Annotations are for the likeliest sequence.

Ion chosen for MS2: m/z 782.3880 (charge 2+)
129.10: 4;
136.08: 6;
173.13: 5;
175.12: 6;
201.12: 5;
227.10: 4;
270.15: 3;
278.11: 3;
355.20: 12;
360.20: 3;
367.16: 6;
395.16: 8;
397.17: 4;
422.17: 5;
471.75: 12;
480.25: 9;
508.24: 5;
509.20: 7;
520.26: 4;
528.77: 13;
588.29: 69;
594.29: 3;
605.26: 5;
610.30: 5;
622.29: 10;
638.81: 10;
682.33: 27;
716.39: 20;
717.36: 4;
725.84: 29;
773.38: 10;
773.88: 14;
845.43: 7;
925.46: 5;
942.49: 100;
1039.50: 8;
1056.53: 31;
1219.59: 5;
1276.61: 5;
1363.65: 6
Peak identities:
immonium Y	136.08
a_2	173.13
y_1	175.12
b_2	201.12
int PE	227.10
b_3-H2O	270.15
int YN	278.11
int PEK	355.20
y_3	360.20
int SSGY	395.16
int SGYN	422.17
y_8 2+	471.75
a_5	480.25
b_5	508.24
y_9-NH3 2+	520.26
y_9 2+	528.77
y_5	588.29
a_6	594.29
b_6-NH3	605.26
y_10 2+	610.30
b_6	622.29
y_11 2+	638.81
y_12 2+	682.33
y_6	716.39
y_13 2+	725.84
parent-H2O 2+	773.38
parent-NH3 2+	773.88
y_7	845.43
y_8-NH3	925.46
y_8	942.49
y_9-NH3	1039.50
y_9	1056.53
y_10	1219.59
y_11	1276.61
y_12	1363.65
Proposed peptide: ISSGYNPEKPMANR
Match probability: 99%
Modifications: none; Calculated monoisotopic mass: 1562.7511 Da; Precursor error: +6.6 ppm; Matched intensity: 95%; Bonds covered: 11 of 13; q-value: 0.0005; Protein: Sulfite reductase, dissimilatory-type subunit beta (dsvB, P45575); Measured neutral mass: 1562.761 Da; Peptide ends: one end was not made by the enzyme; Order not shown by the fragments: P10-M11, A12-N13

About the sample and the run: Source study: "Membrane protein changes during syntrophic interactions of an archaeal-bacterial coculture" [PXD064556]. The study's record names Nitratidesulfovibrio vulgaris str. Hildenborough and Methanococcus maripaludis S2. Conditions of this sample: material: whole cells; medium: CCMA medium, anaerobic, 37 °C; time: stationary phase. enzyme=trypsin. Instrument: Orbitrap Exploris 480; fragmentation: HCD.